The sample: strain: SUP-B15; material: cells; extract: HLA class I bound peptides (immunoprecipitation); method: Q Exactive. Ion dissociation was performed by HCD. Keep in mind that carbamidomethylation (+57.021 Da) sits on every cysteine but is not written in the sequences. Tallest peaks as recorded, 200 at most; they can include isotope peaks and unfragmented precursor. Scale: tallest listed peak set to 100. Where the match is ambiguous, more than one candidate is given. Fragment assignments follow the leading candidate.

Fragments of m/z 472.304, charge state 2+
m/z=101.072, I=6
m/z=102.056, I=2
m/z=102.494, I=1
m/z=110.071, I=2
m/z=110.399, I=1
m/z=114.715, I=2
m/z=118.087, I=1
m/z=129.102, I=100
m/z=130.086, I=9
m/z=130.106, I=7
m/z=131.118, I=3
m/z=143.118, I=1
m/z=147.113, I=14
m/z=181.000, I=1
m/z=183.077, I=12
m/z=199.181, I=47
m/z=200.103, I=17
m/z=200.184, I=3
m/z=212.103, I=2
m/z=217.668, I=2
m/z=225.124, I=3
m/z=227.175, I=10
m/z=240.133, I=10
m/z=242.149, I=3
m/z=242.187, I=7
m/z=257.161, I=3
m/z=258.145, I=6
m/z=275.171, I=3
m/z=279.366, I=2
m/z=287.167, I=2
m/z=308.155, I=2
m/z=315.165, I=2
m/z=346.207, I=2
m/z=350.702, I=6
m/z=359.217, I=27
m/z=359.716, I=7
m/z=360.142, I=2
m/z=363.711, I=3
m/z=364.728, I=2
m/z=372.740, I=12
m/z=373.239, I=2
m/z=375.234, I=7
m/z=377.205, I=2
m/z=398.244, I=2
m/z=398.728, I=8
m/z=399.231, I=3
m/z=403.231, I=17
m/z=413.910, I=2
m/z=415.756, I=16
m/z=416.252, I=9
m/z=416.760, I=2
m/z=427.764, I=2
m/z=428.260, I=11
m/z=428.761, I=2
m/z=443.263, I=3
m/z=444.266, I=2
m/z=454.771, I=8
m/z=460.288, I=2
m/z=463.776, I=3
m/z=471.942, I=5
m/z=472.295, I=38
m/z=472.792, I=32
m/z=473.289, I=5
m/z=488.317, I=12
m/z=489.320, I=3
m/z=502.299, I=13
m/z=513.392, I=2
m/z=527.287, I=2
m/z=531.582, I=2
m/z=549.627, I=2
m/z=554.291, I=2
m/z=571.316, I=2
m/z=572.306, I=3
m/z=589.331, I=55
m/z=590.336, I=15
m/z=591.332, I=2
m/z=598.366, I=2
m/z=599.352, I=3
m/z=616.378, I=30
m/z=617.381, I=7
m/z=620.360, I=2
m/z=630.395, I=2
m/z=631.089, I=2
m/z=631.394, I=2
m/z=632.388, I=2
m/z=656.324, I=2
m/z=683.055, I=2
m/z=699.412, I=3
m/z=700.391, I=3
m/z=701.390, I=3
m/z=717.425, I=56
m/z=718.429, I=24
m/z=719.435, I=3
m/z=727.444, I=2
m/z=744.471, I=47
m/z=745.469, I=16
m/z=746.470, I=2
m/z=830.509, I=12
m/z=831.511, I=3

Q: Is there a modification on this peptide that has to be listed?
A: Nope.

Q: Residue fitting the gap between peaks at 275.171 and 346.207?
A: The distance between the peaks is 71.036, which fits the residue mass of alanine (A), 71.037.

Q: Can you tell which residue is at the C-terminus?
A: K, lysine.

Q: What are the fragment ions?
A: 147.11 (y1), 275.17 (y2), 346.21 (y3), 403.23 (y4), 502.30 (y5), 589.33 (y6), 717.43 (y7), 359.22 (y7^2), 830.51 (y8), 415.76 (y8^2), 227.18 (b2), 129.10 (y1-H2O), 130.09 (y1-NH3), 257.16 (y2-H2O), 258.15 (y2-NH3), 571.32 (y6-H2O), 572.31 (y6-NH3), 699.41 (y7-H2O), 350.70 (y7-NH3^2), 199.18 (a2), 200.10 (internal AQ), 242.19 (internal LK), 315.17 (internal SVGA), 101.07 (Q immonium), 130.11 (y1-H2O isotope), 200.18 (a2 isotope), 359.72 (y7^2 isotope), 590.34 (y6 isotope), 718.43 (y7 isotope), 719.44 (y7 2nd isotope), 831.51 (y8 isotope)

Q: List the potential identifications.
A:
1. LLKSVGAQK - confident, 99%

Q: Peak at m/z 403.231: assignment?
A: m/z 403.231: y4, the last 4 residues (GAQK), charge 1+.

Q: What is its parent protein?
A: E3 ubiquitin-protein ligase Mdm2 (MDM2, Q00987), residues 37 to 45.

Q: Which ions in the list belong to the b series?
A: b2.